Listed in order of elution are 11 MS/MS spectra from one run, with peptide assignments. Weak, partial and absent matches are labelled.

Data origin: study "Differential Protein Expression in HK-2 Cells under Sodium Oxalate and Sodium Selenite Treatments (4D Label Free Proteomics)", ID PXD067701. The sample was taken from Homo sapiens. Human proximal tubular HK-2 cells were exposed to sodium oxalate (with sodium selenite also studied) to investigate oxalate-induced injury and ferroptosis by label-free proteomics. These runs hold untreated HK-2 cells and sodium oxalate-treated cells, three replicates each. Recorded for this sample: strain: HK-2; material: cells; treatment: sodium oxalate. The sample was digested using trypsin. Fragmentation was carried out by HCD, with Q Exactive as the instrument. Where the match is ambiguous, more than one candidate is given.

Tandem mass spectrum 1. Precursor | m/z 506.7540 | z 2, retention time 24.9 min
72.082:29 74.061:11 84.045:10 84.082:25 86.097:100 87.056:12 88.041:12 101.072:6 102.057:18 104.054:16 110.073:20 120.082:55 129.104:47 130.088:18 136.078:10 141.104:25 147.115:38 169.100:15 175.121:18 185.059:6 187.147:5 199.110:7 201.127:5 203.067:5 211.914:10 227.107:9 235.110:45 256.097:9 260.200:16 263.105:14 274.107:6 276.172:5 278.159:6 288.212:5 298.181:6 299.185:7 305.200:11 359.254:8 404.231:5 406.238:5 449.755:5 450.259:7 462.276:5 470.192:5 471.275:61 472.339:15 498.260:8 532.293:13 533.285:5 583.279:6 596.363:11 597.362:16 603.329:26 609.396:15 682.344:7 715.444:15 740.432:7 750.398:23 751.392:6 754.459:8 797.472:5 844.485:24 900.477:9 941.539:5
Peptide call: DFFAQQTR
Conf.: probable
Identified fragments: immonium T = 74.061 | immonium Q-NH3 = 84.045 | a1 = 88.041 | immonium Q = 101.072 | immonium F = 120.082 | y1 = 175.121 | a2 = 235.110 | b2 = 263.105 | y2 = 276.172 | y3 = 404.231 | y4 = 532.293 | y5 = 603.329 | y6 = 750.398

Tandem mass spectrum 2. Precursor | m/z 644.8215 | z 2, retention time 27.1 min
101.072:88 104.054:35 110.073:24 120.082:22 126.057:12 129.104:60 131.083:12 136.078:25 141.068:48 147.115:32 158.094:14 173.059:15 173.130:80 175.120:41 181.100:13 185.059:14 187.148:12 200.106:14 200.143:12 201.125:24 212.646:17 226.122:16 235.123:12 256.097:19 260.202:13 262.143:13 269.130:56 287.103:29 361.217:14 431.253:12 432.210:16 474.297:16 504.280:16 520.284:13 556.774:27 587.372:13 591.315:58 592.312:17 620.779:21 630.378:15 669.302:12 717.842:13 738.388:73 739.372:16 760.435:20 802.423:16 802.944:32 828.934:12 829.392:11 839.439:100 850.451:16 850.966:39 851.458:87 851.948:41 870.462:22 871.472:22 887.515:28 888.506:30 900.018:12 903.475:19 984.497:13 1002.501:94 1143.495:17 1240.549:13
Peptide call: GTQYTFSSIER
Conf.: confident
Identified fragments: immonium Q = 101.072 | immonium F = 120.082 | a2 = 131.083 | immonium Y = 136.078 | b2-H2O = 141.068 | y1-NH3 = 158.094 | y1 = 175.120 | b3-H2O = 269.130 | y4 = 504.280 | y9-H2O++ = 556.774 | y5 = 591.315 | y6 = 738.388 | y7 = 839.439 | y8-H2O = 984.497 | y8 = 1002.501

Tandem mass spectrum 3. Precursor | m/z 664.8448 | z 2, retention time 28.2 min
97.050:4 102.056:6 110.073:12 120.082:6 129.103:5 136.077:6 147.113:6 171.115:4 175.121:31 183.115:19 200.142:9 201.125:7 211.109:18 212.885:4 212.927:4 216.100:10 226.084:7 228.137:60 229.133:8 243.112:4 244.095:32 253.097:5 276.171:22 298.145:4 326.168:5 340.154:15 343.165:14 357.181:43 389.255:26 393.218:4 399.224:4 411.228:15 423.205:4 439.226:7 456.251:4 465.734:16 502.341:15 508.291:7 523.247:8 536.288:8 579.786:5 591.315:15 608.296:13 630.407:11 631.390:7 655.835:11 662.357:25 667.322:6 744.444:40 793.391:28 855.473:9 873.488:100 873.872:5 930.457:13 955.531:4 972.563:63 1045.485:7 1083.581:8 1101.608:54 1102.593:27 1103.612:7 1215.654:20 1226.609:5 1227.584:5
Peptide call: LGLDHMASSIER
Conf.: confident
Identified fragments: immonium E = 102.056 | immonium H = 110.073 | b2 = 171.115 | y1 = 175.121 | b4 = 399.224 | GLDH internal = 423.205 | y8++ = 465.734 | a5 = 508.291 | y9++ = 523.247 | b5 = 536.288 | y10++ = 579.786 | y5 = 591.315 | y11++ = 608.296 | precursor-H2O++ = 655.835 | y6 = 662.357 | b6 = 667.322 | y7 = 793.391 | y8 = 930.457 | y9 = 1045.485

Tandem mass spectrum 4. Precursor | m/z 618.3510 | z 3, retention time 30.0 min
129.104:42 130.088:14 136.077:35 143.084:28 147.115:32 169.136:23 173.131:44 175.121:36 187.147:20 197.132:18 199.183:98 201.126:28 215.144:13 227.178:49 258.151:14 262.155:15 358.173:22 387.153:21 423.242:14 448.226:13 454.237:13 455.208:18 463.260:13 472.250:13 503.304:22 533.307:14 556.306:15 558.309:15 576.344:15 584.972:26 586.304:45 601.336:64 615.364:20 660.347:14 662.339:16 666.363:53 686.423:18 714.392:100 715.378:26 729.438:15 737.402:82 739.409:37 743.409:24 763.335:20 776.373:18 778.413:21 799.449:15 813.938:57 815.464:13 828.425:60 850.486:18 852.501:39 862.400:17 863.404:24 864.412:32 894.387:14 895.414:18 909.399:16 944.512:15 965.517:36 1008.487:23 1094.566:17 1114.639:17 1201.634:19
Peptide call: LIAGAPSEGSGALKPELSR
Conf.: probable
Identified fragments: y1 = 175.121 | a2 = 199.183 | b2 = 227.178 | y2 = 262.155 | y5 = 601.336 | y14++ = 714.392 | y6 = 729.438 | b8 = 739.409 | y16++ = 778.413 | y17++ = 813.938 | y11 = 1114.639

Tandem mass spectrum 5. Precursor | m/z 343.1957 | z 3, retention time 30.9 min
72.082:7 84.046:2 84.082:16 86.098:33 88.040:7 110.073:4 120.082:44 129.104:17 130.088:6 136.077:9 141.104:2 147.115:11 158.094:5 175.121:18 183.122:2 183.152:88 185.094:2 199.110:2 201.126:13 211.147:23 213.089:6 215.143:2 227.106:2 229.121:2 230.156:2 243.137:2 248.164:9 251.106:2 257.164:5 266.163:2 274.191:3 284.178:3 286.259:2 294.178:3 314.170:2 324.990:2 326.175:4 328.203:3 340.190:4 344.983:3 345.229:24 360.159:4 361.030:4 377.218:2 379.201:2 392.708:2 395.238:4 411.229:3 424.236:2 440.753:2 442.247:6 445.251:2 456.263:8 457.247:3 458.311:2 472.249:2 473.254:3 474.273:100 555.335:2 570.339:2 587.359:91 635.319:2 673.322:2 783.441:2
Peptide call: FPDIIGTHK
Conf.: probable
Identified fragments: immonium K-NH3 = 84.082 | immonium L/I = 86.098 | immonium D = 88.040 | immonium H = 110.073 | immonium F = 120.082 | y1-H2O = 129.104 | y1-NH3 = 130.088 | y1 = 147.115 | y2-H2O = 266.163 | y2 = 284.178 | b3 = 360.159 | y4-H2O = 424.236 | y8++ = 440.753 | y4 = 442.247 | y5 = 555.335 | y7 = 783.441

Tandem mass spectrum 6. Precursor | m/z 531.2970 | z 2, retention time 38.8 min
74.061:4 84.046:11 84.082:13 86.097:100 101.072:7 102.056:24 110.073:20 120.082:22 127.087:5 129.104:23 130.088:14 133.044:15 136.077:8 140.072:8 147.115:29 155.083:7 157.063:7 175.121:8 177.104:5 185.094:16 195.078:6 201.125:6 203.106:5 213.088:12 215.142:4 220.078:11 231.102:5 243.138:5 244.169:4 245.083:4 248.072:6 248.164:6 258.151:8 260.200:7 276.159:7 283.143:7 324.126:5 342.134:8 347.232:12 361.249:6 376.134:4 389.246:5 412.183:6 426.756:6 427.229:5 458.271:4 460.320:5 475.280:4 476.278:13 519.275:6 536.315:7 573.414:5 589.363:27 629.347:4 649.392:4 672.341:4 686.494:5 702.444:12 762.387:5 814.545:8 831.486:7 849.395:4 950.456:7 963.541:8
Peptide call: ETEILESLK
Conf.: confident
Identified fragments: immonium T = 74.061 | immonium E-H2O = 84.046 | immonium K-NH3 = 84.082 | immonium L/I = 86.097 | a1 = 102.056 | y1-H2O = 129.104 | y1-NH3 = 130.088 | y1 = 147.115 | SL internal = 201.125 | a2 = 203.106 | b2-H2O = 213.088 | EI-CO internal = 215.142 | b2 = 231.102 | EI internal = 243.138 | y2 = 260.200 | b3-H2O = 342.134 | y3 = 347.232 | y4-H2O = 458.271 | y4 = 476.278 | y5 = 589.363 | y6 = 702.444 | y7 = 831.486

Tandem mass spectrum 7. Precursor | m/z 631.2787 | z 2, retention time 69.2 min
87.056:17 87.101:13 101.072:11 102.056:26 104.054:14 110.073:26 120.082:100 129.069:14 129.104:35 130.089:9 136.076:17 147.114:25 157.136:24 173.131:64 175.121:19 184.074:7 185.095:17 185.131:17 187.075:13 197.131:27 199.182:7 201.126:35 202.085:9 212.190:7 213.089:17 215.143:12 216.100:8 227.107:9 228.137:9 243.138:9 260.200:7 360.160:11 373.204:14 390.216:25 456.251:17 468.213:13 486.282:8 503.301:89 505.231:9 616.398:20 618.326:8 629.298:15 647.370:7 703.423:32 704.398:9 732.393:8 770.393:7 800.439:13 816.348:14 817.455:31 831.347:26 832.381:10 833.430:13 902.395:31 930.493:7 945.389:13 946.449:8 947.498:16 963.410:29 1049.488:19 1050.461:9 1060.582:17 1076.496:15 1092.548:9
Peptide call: DPFASDC[+57.0215]FFR
Conf.: likely
Identified fragments: immonium F = 120.082 | y1 = 175.121 | a2 = 185.095 | b2 = 213.089 | b3 = 360.160 | y4 = 629.298 | y7 = 902.395

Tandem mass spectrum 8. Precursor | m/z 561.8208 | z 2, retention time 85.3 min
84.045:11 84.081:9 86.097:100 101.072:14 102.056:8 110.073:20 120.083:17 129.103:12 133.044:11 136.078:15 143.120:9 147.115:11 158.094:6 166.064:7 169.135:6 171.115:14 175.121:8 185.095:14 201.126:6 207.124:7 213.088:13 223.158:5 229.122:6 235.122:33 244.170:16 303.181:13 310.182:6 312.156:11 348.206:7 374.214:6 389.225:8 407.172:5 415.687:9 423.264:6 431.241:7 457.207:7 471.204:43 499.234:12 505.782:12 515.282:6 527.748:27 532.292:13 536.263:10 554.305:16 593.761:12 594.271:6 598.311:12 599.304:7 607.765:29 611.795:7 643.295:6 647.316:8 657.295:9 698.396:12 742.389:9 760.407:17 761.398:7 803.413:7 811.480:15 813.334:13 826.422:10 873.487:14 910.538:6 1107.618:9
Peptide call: DPVLFQLYK
Conf.: likely
Identified fragments: immonium Q-NH3 = 84.045 | immonium K-NH3 = 84.081 | immonium L/I = 86.097 | immonium Q = 101.072 | immonium F = 120.083 | y1-H2O = 129.103 | immonium Y = 136.078 | y1 = 147.115 | a2 = 185.095 | b2 = 213.088 | y2 = 310.182 | b3 = 312.156 | LFQ internal = 389.225 | y3 = 423.264 | b5-H2O = 554.305 | y5 = 698.396 | y6 = 811.480 | y7 = 910.538

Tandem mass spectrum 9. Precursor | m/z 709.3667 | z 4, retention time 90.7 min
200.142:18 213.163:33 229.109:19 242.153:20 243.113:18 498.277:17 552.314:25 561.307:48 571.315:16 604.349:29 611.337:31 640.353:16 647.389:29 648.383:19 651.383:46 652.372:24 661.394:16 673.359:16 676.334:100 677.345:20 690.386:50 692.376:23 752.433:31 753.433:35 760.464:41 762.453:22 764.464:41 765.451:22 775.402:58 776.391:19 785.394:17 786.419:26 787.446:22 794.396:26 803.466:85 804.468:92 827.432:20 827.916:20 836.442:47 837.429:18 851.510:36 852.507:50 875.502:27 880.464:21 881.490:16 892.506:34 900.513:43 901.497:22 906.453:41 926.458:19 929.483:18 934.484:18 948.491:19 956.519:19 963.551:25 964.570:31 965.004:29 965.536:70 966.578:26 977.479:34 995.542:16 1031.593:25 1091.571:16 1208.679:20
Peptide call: PMLGVIHKPFSEYTAWAMVDGGSNVK
Conf.: probable
Identified fragments: b5 = 498.277 | b10-NH3++ = 552.314 | y6 = 561.307 | b11++ = 604.349 | y7 = 676.334 | y8 = 775.402 | b15-H2O++ = 827.432 | b15-NH3++ = 827.916 | b15++ = 836.442 | y9 = 906.453 | b16++ = 929.483 | b17++ = 965.004 | y10 = 977.479

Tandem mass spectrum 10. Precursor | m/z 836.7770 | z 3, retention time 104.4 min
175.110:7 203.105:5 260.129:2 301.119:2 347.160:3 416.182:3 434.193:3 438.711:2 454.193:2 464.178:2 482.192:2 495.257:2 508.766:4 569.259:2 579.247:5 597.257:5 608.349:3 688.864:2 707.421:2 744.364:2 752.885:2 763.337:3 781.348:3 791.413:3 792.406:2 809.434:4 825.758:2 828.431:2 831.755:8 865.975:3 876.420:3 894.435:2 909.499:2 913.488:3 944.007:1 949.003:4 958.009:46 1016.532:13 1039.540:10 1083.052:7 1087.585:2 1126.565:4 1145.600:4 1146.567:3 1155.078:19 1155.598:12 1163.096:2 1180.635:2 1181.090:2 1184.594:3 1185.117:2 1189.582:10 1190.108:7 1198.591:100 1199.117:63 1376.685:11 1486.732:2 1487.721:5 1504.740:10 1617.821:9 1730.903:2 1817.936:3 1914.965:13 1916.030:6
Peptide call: no confident match

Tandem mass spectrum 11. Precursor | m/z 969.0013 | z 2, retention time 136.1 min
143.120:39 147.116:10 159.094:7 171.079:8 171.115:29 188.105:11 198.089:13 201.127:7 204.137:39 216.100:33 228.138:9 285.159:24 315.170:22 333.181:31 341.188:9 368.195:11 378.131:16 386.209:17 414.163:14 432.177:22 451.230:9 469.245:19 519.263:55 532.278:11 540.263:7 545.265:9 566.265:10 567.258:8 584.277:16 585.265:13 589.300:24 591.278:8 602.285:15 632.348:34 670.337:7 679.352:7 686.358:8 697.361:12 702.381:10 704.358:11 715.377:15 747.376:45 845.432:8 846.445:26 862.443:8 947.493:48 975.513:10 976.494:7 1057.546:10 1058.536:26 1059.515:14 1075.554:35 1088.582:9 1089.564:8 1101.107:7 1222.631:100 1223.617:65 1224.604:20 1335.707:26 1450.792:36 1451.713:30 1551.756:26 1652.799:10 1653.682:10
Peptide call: GINTTDIFQTVDLWEGK
Conf.: confident
Identified fragments: a2 = 143.120 | y1 = 147.116 | immonium W = 159.094 | b2 = 171.115 | NT-CO internal = 188.105 | NT-H2O internal = 198.089 | TV internal = 201.127 | y2 = 204.137 | NT internal = 216.100 | IN internal = 228.138 | b3 = 285.159 | y3-H2O = 315.170 | y3 = 333.181 | b4-H2O = 368.195 | b4 = 386.209 | NTTD internal = 432.177 | b5-H2O = 469.245 | y4 = 519.263 | b6-H2O = 584.277 | b6-NH3 = 585.265 | b6 = 602.285 | y5 = 632.348 | b7-H2O = 697.361 | b7 = 715.377 | y6 = 747.376 | y7 = 846.445 | b8 = 862.443 | y8 = 947.493 | y9-H2O = 1057.546 | y9-NH3 = 1058.536 | y9 = 1075.554 | y10 = 1222.631 | y11 = 1335.707